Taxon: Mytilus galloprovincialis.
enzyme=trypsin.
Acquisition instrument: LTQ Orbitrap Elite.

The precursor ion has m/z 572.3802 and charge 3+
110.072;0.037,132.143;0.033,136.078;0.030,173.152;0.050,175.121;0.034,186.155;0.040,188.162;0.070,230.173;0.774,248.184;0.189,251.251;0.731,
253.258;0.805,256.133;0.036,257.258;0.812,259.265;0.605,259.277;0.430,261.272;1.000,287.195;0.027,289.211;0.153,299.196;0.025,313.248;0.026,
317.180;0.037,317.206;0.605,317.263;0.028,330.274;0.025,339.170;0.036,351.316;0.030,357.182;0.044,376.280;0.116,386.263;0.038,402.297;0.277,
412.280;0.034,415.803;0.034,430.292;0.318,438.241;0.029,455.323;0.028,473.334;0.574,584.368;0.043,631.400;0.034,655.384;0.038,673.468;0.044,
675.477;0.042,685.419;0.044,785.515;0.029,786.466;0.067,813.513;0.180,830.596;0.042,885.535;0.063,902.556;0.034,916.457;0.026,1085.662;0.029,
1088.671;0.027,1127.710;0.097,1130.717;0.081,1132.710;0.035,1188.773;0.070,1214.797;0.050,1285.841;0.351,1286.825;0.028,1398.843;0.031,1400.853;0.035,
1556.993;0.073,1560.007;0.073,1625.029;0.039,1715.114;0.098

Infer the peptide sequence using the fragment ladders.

The neutral mass is 1714.119 Da for the 3+ precursor at m/z 572.3802.

Here is the y series, read from the C-terminus and starting from water plus a proton (19.018):
y1 376.280: +357.262 = K(+229.16)
y2 473.334: +97.054 = P
y3 830.596: +357.262 = K(+229.16)
y 1285.841: +455.245 = a gap of unknown composition
End of the y ladder to MH+: 429.29 = a gap consistent with L/I + S, or T + V, after taking off the terminal +229.16

b series read N-terminus first; origin at a proton (1.007):
b1 317.206: +316.199 = S with the terminal +229.16
b2 430.292: +113.086 = L/I
b4 584.368: +154.076 = a gap consistent with G + P
b5 685.419: +101.051 = T
b6 786.466: +101.047 = T
b7 885.535: +99.069 = V
From the last b ion to the whole peptide (MH+, less water): 811.58 = a gap of unknown composition

These singly charged ions give only part of the sequence: [TMT6plex]-SL<gap 154.076>TTVK[TMT6plex]PK[TMT6plex]. Leu and Ile weigh the same, so both are written L.

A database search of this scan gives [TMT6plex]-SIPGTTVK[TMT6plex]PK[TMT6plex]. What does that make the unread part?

Gap 154.076 -> PG (154.074)
Whole peptide: calculated 1714.096 Da, measured 1714.119.

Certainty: 90%
Ions assigned: 230.173 (whole tag) | 256.133 (PGT internal) | 289.211 (a1) | 317.206 (b1) | 357.182 (PGTT internal) | 376.280 (y1) | 402.297 (a2) | 412.280 (b2-H2O) | 415.803 (y3²⁺) | 430.292 (b2) | 455.323 (y2-H2O) | 473.334 (y2) | 584.368 (b4) | 685.419 (b5) | 786.466 (b6) | 813.513 (PGTTVK[TMT6plex] internal) | 830.596 (y3) | 885.535 (b7) | 1285.841 (y8) | 1715.114 (precursor)